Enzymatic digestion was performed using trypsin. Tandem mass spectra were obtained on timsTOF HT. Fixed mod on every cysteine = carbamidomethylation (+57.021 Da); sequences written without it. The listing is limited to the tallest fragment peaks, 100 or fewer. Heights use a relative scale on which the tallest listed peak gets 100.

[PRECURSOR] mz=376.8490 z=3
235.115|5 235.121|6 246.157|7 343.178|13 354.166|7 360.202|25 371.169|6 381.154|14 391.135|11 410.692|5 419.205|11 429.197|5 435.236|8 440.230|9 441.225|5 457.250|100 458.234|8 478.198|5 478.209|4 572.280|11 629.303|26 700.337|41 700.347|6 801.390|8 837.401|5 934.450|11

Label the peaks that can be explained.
[(235.121, "internal HP"), (246.157, "y2"), (343.178, "y3-NH3"), (360.202, "y3"), (371.169, "parent-NH3+++"), (381.154, "internal HAGD"), (410.692, "y8-NH3++"), (419.205, "y8++"), (429.197, "b4"), (440.230, "y4-NH3"), (457.250, "y4"), (478.209, "internal PHAGD"), (572.280, "y5"), (629.303, "y6"), (700.337, "y7"), (837.401, "y8"), (934.450, "y9")]

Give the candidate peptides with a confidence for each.
GHPHAGDPNAR (99%)